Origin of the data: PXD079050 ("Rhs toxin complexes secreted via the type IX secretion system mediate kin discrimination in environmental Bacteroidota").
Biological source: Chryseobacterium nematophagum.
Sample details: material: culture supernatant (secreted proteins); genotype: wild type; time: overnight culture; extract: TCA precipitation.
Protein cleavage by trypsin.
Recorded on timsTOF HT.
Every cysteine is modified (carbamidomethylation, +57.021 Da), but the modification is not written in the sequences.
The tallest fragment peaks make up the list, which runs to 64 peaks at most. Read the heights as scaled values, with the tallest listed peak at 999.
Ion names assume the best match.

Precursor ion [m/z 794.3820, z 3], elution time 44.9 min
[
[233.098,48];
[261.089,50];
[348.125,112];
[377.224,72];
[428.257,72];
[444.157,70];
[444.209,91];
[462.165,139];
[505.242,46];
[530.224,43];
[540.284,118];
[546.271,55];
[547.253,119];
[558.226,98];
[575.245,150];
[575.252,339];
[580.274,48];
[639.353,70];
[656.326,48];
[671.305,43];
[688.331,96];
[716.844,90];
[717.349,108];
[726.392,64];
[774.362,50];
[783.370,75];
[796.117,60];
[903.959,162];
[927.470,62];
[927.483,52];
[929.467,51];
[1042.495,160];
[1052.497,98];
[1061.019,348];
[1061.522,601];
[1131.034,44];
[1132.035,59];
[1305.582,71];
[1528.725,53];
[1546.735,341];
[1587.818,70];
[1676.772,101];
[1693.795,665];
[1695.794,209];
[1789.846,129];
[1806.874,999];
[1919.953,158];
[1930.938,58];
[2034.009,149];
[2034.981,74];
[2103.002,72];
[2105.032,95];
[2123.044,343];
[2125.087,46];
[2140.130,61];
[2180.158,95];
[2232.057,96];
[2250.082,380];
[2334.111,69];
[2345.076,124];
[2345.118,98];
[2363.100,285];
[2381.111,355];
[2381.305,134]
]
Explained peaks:
y3: 377.22
y4: 540.28
y5: 639.35
y6: 726.39
y8: 927.47
y9: 1042.50
y12++: 716.84
y13: 1546.74
y14: 1693.80
y15: 1806.87
y16: 1919.95
y17: 2034.01
y18++: 1061.02
y19: 2250.08
b2: 261.09
b3: 348.13
b4: 462.17
b5: 575.25
b6: 688.33
b18++: 1052.50
y13-H2O: 1528.73
y14-NH3: 1676.77
y15-NH3: 1789.85
y18-H2O: 2103.00
y19-H2O: 2232.06
b4-H2O: 444.16
b5-NH3: 558.23
b6-NH3: 671.31
a2: 233.10
a5: 547.25
precursor: 2381.11
int ESNI: 444.21
int FNKD: 505.24
y12++ isotope: 717.35
y18++ isotope: 1061.52
Call: MESNIIFNKDFDSNSVYVMK 99%
Elemental formula: C105H161N25O34S2; Precursor error: +6.8 ppm; Matched intensity: 70%; Bonds covered: 15 of 19; Neutral mass: 2380.124 Da